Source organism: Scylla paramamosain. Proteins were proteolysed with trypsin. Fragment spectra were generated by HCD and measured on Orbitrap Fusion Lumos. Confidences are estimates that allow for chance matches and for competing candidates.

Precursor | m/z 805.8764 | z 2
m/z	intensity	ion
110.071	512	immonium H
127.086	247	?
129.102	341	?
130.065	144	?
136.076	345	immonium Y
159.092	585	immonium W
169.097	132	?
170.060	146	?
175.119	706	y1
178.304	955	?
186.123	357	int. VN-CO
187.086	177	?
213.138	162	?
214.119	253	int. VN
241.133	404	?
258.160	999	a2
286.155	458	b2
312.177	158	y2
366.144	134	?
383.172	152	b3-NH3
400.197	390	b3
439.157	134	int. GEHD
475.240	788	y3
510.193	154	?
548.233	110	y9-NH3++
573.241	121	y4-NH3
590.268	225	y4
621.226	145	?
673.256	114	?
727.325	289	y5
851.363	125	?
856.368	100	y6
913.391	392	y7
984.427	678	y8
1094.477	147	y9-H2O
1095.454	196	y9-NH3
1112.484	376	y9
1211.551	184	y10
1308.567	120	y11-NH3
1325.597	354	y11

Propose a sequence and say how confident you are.
WVNVQAGEHDYHR (99%)